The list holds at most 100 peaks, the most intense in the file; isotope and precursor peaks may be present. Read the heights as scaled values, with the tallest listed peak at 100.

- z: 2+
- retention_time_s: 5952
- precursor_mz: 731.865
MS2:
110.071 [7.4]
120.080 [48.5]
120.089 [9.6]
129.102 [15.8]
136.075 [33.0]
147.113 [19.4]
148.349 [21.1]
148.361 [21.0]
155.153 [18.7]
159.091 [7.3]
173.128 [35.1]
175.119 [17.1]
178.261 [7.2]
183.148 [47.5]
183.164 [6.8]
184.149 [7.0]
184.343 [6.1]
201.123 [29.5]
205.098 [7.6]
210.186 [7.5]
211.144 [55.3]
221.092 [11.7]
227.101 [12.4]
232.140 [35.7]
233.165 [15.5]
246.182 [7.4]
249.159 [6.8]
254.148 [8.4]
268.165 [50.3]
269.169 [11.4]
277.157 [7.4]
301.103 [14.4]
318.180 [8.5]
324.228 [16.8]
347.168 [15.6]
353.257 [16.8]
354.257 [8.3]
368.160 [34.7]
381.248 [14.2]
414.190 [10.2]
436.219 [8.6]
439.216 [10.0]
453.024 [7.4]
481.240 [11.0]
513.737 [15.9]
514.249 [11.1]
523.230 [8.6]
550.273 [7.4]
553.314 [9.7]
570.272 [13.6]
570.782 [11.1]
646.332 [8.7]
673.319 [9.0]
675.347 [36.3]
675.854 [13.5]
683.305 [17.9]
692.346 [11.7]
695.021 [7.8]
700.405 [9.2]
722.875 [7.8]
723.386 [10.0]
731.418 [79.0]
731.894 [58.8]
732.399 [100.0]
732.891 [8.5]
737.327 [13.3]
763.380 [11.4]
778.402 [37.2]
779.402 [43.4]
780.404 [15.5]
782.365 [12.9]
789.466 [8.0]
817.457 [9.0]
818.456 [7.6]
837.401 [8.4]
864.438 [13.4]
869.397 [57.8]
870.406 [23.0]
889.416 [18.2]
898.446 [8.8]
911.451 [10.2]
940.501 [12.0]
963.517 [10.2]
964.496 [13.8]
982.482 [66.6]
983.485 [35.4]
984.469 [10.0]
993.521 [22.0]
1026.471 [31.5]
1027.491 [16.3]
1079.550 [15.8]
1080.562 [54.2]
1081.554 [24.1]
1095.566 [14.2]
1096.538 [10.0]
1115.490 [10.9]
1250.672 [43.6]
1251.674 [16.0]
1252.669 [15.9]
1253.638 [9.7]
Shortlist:
#1 YGFILSVSEYER [0.99]
Chemical formula: C68H99N15O21
Theoretical neutral mass: 1461.7140 Da
Share of listed intensity explained: 19%
Bonds covered: 6 of 11
Precursor neutral mass: 1461.715 Da
Fragment ions: y1 175.119 | y6 782.365 | y7 869.397 | y8 982.482 | y9 1095.566 | b2 221.092 | b3 368.160 | b4 481.240 | GFI internal 318.180 | immonium F 120.080 | immonium Y 136.075 | y7 isotope 870.406 | y8 isotope 983.485

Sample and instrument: Experimental condition: organism: Saccharomyces cerevisiae. The peptides result from digestion with trypsin. Fragmentation | HCD.